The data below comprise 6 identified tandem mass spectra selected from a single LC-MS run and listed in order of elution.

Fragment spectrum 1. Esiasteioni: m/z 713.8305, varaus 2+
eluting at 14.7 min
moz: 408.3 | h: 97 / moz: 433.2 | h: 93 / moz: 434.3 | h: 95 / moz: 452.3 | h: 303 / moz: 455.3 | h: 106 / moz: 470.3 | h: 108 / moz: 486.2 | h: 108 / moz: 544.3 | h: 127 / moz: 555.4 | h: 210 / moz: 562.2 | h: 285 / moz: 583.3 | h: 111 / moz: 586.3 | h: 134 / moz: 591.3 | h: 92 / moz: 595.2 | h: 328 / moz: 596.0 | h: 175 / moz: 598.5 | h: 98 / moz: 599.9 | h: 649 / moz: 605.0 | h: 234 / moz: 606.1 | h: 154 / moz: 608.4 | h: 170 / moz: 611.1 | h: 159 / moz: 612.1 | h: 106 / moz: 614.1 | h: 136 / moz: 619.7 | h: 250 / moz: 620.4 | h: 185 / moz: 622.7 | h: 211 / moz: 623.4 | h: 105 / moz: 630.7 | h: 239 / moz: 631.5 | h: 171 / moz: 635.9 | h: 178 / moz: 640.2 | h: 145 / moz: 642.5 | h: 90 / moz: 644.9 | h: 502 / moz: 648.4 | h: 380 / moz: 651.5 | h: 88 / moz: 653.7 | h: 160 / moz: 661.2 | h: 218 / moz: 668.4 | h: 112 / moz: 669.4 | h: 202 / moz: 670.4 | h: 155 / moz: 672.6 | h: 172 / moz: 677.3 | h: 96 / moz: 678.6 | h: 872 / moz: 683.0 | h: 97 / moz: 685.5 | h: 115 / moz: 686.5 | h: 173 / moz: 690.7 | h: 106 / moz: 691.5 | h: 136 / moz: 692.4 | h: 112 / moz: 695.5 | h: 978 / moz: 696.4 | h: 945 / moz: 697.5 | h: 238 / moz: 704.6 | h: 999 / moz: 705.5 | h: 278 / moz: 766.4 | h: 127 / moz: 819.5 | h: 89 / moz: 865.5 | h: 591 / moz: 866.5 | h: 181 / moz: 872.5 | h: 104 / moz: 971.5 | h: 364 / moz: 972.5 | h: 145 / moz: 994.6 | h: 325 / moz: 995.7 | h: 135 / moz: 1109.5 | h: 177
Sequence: AFNM(+15.99)KSAVEDEGL
Probability correct: 99%
Competing matches: none in contention
Annotation:
433.2: y(4)
452.3: a(4)
544.3: y(5)-18
562.2: y(5)
591.3: b(5)-17
605.0: y(11)^2+
608.4: b(5)
648.4: b(12)^2+
661.2: y(6)
677.3: b(6)-18
678.6: y(12)^2+
695.5: b(6)
704.6: p-18^2+
766.4: b(7)
819.5: y(8)
865.5: b(8)
866.5: b(8) isotope
994.6: b(9)
995.7: b(9) isotope
1109.5: b(10)

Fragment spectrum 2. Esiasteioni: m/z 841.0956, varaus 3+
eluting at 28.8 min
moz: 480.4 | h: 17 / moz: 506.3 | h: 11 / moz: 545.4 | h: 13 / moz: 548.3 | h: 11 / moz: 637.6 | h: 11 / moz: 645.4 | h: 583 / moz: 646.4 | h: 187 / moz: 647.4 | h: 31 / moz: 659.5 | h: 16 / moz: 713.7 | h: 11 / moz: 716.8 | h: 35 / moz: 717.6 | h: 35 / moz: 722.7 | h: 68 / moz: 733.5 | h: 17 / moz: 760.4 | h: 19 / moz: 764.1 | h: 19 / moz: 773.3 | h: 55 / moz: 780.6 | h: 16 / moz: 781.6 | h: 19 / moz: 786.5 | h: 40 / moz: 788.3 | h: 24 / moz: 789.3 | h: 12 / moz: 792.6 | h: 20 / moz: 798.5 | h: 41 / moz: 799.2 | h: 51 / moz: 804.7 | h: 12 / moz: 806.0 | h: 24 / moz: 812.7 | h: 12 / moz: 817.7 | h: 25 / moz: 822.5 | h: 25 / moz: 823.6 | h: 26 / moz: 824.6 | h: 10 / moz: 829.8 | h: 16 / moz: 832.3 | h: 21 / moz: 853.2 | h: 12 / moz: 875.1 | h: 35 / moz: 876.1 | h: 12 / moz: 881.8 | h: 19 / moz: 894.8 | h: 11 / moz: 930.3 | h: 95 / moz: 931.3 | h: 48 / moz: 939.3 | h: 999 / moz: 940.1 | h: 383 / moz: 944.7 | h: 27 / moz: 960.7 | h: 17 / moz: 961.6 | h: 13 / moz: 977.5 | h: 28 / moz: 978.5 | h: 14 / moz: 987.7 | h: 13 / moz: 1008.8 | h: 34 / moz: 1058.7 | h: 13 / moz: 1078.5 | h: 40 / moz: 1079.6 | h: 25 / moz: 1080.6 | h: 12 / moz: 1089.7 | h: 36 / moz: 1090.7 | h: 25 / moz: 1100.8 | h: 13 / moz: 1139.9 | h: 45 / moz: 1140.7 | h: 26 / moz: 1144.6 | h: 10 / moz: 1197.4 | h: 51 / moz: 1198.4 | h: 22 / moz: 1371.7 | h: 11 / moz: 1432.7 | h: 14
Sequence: KDYVKVKVEPSGITC(+57.02)GDPPERF
Probability correct: 99%
Competing matches: none in contention
Annotation:
645.4: y(5)
646.4: y(5) isotope
716.8: y(13)^2+
722.7: b(13)^2+
930.3: b(17)-18^2+
939.3: b(17)^2+
944.7: y(17)^2+
977.5: y(8)
978.5: y(8) isotope
1008.8: y(18)^2+
1078.5: y(9)
1079.6: y(9) isotope
1089.7: b(9)
1090.7: b(9) isotope
1139.9: y(20)^2+
1197.4: y(21)^2+

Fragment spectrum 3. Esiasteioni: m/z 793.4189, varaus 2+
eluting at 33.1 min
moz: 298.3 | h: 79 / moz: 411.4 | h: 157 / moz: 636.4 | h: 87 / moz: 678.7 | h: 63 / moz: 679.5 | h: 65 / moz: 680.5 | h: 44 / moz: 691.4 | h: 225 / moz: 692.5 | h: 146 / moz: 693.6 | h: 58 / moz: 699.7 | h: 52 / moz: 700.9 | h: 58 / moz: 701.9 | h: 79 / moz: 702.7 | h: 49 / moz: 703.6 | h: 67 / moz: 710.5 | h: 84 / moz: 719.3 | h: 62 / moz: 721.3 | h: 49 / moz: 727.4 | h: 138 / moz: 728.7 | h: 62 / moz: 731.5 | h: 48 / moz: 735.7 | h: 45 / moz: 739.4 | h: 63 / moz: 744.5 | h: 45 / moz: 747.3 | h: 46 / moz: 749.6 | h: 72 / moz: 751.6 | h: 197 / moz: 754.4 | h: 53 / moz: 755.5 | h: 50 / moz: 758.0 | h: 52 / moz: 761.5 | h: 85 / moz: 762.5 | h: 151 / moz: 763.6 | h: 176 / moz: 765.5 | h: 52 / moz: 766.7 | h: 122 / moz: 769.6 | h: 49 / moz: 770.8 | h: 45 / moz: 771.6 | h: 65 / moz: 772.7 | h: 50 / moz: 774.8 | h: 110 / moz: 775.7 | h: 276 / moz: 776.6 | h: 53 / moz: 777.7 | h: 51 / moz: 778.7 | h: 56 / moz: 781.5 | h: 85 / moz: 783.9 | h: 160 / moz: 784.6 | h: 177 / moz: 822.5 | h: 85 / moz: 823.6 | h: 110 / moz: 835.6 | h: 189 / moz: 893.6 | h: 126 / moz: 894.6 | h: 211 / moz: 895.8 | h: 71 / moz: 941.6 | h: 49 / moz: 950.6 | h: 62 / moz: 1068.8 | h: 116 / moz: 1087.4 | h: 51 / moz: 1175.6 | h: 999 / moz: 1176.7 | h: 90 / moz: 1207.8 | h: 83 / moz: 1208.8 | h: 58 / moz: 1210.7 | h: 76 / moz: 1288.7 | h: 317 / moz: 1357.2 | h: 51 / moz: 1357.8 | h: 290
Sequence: AILLPQDPSFQM(+15.99)PL
Probability correct: 90%
Competing matches: none in contention
Annotation:
298.3: b(3)
411.4: b(4)
636.4: b(6)
721.3: y(6)-17
751.6: b(7)
784.6: p-18^2+
835.6: y(7)
950.6: y(8)
1175.6: y(10)
1176.7: y(10) isotope
1210.7: b(11)
1288.7: y(11)
1357.8: b(12)

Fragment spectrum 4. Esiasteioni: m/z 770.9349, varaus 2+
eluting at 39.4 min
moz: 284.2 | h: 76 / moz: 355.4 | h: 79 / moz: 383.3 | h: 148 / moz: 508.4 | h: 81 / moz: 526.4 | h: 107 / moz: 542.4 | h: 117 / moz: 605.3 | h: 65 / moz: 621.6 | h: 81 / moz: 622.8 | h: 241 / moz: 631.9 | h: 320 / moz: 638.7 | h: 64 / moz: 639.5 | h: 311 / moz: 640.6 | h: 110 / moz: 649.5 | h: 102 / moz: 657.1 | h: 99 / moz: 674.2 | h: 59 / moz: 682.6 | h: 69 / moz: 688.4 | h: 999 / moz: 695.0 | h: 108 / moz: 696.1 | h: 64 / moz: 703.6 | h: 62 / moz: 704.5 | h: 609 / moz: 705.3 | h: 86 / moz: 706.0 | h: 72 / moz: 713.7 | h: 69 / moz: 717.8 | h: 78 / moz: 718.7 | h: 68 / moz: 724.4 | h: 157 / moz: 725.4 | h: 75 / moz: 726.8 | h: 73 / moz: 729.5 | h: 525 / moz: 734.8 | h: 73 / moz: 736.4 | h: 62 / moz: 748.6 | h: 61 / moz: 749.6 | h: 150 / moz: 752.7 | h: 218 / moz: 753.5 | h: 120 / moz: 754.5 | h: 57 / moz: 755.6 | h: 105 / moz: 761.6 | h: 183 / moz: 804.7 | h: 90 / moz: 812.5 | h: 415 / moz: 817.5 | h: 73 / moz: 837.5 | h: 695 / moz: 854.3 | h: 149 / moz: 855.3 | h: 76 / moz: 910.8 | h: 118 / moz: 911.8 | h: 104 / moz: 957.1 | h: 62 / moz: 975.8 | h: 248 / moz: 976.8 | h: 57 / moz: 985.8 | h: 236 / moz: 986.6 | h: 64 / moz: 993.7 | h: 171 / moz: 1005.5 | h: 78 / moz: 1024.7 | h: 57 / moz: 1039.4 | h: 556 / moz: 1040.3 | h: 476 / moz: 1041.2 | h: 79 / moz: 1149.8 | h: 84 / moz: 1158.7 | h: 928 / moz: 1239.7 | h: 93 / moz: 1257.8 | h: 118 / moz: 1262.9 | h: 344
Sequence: VALVPEDIPAGSIIF
Probability correct: 99%
Competing matches: none in contention
Annotation:
284.2: b(3)
355.4: a(4)
383.3: b(4)
704.5: y(7)
705.3: y(7) isotope
724.4: b(7)
725.4: b(7) isotope
817.5: y(8)
837.5: b(8)
1005.5: b(10)
1149.8: b(12)
1158.7: y(11)
1239.7: y(12)-18
1257.8: y(12)
1262.9: b(13)

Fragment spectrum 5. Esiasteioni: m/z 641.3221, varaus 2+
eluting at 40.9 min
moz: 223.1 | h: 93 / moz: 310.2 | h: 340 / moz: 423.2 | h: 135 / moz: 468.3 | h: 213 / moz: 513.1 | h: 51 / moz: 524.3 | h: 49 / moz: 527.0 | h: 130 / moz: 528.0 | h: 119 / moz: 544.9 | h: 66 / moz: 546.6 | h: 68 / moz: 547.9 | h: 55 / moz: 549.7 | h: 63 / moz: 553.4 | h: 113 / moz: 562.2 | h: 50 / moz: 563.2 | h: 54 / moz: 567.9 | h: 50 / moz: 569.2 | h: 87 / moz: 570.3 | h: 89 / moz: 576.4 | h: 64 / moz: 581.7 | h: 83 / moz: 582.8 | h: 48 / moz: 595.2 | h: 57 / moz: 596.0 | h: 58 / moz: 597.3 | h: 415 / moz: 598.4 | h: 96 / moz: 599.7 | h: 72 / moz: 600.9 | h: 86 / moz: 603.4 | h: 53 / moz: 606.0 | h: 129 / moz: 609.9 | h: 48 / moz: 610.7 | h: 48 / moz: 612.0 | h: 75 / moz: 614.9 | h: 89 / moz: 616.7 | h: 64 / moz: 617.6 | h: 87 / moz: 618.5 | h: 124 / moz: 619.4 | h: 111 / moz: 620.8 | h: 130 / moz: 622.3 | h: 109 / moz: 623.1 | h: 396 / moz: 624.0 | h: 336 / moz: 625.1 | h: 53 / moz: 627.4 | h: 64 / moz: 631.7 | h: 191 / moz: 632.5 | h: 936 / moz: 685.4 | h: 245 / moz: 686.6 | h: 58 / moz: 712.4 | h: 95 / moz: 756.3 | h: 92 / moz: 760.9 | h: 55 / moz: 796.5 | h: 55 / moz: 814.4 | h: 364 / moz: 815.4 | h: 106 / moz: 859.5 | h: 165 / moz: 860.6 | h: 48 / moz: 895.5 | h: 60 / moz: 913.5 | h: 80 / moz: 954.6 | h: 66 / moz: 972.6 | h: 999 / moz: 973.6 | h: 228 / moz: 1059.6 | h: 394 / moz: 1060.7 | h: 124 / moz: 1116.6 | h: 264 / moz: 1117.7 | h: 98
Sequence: TGPLVEDFLSGF
Probability correct: 99%
Competing matches: none in contention
Annotation:
223.1: y(2)
310.2: y(3)
423.2: y(4)
468.3: b(5)
570.3: y(5)
597.3: b(6)
598.4: b(6) isotope
632.5: p-18^2+
685.4: y(6)
686.6: y(6) isotope
712.4: b(7)
796.5: y(7)-18
814.4: y(7)
815.4: y(7) isotope
859.5: b(8)
860.6: b(8) isotope
895.5: y(8)-18
913.5: y(8)
954.6: b(9)-18
972.6: b(9)
973.6: b(9) isotope
1059.6: b(10)
1060.7: b(10) isotope
1116.6: b(11)
1117.7: b(11) isotope

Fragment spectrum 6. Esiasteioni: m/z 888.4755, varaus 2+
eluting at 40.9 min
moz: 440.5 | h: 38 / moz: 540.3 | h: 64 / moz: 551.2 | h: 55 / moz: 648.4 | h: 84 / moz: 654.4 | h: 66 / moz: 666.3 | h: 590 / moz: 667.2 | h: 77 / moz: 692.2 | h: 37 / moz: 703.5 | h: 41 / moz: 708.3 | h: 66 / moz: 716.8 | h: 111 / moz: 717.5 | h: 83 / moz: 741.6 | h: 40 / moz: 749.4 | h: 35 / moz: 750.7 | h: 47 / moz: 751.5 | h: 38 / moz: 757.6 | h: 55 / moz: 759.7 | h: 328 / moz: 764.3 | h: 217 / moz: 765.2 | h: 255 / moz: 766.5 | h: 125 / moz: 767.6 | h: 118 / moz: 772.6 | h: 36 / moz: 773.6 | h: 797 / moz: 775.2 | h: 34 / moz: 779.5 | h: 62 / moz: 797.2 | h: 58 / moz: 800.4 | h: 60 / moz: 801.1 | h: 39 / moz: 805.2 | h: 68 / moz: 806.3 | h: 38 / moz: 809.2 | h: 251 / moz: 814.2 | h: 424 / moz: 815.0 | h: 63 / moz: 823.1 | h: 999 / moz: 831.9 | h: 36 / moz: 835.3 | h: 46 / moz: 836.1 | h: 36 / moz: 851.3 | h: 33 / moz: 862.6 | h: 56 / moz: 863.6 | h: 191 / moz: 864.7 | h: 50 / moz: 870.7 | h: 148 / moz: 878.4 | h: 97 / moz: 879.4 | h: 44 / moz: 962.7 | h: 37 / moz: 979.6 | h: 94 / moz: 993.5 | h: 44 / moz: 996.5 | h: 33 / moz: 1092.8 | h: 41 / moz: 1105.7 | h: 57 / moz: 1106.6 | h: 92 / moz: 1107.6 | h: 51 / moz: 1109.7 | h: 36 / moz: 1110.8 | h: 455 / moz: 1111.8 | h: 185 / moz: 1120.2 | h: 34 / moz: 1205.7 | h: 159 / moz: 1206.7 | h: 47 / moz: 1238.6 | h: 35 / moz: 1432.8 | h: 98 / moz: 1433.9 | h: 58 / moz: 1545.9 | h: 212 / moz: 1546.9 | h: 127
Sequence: DKDSGYPETLVNLIVL
Probability correct: 90%
Competing matches: none in contention
Annotation:
648.4: b(6)-18
666.3: b(6)
667.2: b(6) isotope
766.5: y(7)-17
773.6: b(14)^2+
814.2: b(15)-18^2+
823.1: b(15)^2+
993.5: b(9)
1092.8: y(10)-18
1106.6: b(10)
1107.6: b(10) isotope
1110.8: y(10)
1111.8: y(10) isotope
1205.7: b(11)
1206.7: b(11) isotope
1432.8: b(13)
1433.9: b(13) isotope
1545.9: b(14)
1546.9: b(14) isotope

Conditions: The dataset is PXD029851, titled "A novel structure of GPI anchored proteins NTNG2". The specimen is from Homo sapiens. The study examines which ethanolamine-phosphate on the GPI glycan (on the second or third mannose) bridges the GPI-anchored protein NTNG2. HA-tagged NTNG2 expressed in Expi293F cells was released by PI-PLC, purified, and its C-terminal GPI-linked peptide was characterised by LC-MS/MS. A single run is deposited. Conditions of this sample: strain: Expi293F; material: purified protein from PI-PLC-released cell supernatant; genotype: transient expression of HA-NTNG2; extract: HA affinity purification, in-gel chymotrypsin digest. enzyme=chymotrypsin. Instrument of acquisition: LTQ Orbitrap Velos. MS2 resolution: low (0.5 m/z tolerance).